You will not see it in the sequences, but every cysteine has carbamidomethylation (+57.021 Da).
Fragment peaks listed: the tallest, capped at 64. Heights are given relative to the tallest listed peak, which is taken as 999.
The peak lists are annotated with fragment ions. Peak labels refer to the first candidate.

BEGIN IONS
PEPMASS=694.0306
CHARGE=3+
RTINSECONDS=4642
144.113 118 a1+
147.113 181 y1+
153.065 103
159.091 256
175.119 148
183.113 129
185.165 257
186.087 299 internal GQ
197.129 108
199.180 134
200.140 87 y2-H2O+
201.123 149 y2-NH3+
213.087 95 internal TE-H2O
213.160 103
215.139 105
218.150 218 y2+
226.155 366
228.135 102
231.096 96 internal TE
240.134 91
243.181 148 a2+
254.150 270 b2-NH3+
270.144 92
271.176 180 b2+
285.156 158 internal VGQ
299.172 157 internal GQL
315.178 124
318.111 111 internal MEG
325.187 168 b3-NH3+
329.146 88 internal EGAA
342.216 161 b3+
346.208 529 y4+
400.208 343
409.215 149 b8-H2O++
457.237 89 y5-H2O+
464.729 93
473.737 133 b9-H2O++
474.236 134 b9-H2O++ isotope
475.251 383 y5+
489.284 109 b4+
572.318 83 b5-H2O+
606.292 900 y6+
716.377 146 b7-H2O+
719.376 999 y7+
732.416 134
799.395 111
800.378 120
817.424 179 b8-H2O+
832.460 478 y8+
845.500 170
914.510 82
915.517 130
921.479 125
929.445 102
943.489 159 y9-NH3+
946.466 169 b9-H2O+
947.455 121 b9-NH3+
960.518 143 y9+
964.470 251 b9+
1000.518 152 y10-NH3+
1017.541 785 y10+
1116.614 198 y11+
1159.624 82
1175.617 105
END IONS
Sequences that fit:
  K(+43.01)VAFTGSTEVGQLIMEGAAK (confidence 0.55)
  (+43.01)-KVAFTGSTEVGQLIMEGAAK (confidence 0.35)
Neutral mass: 2079.070 Da

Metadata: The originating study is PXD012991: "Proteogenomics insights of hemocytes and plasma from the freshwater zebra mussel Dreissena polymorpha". The material is from Dreissena polymorpha. The protein sample was treated with trypsin for digestion. Acquired on Q Exactive.